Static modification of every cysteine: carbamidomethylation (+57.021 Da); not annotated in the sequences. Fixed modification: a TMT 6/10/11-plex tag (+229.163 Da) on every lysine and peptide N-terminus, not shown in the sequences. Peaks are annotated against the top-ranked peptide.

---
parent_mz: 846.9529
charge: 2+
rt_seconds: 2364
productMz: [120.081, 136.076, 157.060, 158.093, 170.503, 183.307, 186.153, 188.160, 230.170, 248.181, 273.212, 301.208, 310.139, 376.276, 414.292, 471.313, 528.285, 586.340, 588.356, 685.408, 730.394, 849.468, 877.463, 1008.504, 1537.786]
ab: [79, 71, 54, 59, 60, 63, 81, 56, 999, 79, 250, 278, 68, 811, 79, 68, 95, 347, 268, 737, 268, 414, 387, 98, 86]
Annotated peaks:
376.276 → y1+
588.356 → y3+
685.408 → y4+
301.208 → b1+
414.292 → b2+
471.313 → b3+
586.340 → b4+
730.394 → b6+
877.463 → b7+
1008.504 → b8+
273.212 → a1+
849.468 → a7+
310.139 → int PPD
120.081 → immonium F
230.170 → tag ion
Peptide: ALGDSGFMPPDK 0.99
Modified residues: only the fixed ones
Calculated monoisotopic mass: 1691.8958 Da
Protein: Serine/threonine-protein phosphatase PGAM5, mitochondrial (pgam5, Q502L2)
Residues: 274-285
Taxon: Danio rerio
Precursor neutral mass: 1691.891 Da
Stretches of unproven order: S5-G6, P10-D11

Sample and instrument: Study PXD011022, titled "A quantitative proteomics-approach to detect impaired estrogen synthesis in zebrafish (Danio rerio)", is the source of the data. Organism of origin: Danio rerio. Protease for the digest: trypsin. Measurements were performed with Q Exactive as the instrument.